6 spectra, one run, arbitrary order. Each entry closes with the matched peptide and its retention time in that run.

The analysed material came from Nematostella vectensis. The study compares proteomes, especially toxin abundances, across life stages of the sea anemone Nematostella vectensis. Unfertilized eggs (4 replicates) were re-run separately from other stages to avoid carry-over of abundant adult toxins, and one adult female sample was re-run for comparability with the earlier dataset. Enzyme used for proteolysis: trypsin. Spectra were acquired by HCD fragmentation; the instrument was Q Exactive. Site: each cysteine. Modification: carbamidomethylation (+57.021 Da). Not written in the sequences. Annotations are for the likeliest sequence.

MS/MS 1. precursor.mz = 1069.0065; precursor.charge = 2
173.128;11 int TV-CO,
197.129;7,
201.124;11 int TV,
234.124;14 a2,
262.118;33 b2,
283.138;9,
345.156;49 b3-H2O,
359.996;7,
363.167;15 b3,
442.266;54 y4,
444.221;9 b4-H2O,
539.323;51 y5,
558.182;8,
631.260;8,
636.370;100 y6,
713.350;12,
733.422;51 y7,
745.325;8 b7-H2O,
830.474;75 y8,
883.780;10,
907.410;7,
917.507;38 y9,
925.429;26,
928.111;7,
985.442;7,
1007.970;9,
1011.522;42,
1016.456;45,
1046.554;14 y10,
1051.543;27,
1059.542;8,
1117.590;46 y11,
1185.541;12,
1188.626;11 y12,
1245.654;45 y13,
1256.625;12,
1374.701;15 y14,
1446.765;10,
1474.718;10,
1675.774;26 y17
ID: NFTVDDAEGAAESPPPPPPTK
Posterior probability: 99%
Retention time: 75.5 min

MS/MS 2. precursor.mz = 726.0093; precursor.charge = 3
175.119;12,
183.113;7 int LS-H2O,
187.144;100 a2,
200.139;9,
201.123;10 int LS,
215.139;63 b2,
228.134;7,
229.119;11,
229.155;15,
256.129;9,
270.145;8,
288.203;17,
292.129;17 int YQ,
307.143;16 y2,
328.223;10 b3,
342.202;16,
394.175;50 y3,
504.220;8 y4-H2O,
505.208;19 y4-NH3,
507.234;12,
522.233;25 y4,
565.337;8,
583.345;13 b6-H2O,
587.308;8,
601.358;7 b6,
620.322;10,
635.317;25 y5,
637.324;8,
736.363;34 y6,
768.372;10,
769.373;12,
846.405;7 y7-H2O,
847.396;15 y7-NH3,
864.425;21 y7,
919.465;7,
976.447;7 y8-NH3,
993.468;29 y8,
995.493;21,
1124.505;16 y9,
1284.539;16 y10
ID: TLLSSVYQCMEQTLQSCK
Posterior probability: 99%
Retention time: 137.1 min

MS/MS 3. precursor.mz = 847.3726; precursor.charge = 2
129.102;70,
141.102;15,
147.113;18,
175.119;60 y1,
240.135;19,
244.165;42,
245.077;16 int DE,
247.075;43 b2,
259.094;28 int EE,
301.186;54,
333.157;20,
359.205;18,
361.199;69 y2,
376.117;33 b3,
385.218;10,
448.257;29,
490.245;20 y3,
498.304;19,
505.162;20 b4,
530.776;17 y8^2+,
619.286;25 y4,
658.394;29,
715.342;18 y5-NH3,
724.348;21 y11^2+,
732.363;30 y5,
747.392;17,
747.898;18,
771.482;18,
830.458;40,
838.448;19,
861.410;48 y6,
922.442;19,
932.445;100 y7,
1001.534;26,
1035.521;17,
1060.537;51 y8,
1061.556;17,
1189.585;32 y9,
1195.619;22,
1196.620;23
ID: MDEEEKAEIEEWR
Posterior probability: 99%
Retention time: 69.8 min

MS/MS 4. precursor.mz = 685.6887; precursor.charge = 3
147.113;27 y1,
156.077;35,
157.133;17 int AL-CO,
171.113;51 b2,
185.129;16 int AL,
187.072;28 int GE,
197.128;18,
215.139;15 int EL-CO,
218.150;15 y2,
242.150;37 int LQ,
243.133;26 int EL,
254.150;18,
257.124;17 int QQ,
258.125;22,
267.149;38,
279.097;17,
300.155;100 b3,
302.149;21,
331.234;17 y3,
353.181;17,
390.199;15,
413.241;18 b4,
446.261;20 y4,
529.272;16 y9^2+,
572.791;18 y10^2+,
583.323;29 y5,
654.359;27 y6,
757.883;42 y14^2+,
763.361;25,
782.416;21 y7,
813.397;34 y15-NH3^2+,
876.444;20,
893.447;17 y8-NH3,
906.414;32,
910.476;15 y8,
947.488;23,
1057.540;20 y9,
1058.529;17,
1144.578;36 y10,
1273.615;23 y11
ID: LGELQGALESFQQAHDLAK
Posterior probability: 99%
Retention time: 101.1 min

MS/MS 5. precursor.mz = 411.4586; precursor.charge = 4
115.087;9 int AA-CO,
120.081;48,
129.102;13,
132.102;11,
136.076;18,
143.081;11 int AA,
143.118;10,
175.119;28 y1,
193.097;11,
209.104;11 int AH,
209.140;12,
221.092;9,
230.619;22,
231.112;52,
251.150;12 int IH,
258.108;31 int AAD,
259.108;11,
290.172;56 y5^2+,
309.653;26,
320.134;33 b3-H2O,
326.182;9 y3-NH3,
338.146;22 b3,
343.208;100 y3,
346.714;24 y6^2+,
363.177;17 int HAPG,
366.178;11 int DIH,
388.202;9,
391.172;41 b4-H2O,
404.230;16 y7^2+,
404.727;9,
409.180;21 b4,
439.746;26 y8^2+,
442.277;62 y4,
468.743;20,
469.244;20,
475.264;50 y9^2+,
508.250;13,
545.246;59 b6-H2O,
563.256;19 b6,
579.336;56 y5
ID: EAHAPGMAADIHVPAR
Posterior probability: 99%
Retention time: 54.7 min

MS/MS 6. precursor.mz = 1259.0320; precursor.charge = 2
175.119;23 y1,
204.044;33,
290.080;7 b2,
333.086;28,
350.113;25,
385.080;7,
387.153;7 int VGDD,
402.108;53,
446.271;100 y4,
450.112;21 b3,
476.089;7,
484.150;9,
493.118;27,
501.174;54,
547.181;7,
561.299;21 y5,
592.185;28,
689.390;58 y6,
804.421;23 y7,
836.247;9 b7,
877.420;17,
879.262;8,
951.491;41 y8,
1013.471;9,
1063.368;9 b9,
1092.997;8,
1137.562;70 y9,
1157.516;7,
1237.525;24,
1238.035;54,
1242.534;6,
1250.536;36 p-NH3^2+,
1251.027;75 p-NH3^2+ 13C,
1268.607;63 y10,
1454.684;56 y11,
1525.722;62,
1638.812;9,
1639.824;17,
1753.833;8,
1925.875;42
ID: CECVGDDINWMWFDKDGTLR
Posterior probability: 99%
Retention time: 141.2 min